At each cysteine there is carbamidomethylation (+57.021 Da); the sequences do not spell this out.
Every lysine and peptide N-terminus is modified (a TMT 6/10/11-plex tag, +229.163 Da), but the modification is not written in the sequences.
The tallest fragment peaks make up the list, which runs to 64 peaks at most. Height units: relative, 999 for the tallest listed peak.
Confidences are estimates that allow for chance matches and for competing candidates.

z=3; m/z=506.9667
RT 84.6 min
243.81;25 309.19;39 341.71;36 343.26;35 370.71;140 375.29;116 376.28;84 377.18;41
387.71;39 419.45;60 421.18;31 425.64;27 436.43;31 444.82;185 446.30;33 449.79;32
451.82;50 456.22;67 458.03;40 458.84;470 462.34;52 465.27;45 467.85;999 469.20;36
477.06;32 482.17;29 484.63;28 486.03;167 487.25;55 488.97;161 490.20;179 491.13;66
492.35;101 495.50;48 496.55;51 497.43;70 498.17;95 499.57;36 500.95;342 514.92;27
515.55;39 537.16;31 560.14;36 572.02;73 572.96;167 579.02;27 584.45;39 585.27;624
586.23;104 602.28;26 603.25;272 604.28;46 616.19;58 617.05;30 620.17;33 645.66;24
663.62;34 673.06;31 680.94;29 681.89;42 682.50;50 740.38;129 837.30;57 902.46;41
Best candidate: LIEPPHIDSLR
Estimated confidence: very strong
Modifications: only the fixed ones
Calculated monoisotopic mass: 1517.8769 Da
Mass error: +0.9 ppm
Matched intensity: 62%
Cleavages seen: 8 of 10
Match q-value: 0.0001
Protein: Putative ATP-dependent RNA helicase DHX57 (Dhx57, Q6P5D3)
Organism: Mus musculus
Order taken from the database: S9-R11
Peak annotations:
b1+	343.26
y6++	370.71
y3+	375.29
b2+	456.22
b6++	458.84
y8++	467.85
y4+	490.20
y4+ isotope	491.13
precursor-H2O+++	500.95
b8++	572.96
b3+	585.27
b3+ isotope	586.23
y5+	603.25
y5+ isotope	604.28
b4+	682.50
y6+	740.38
y7+	837.30

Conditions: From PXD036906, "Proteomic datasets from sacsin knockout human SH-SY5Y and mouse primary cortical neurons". Sample from Mus musculus. The digest was prepared with trypsin. The experiment used CID for fragmentation. Expect fragment mass errors of up to 0.5 m/z.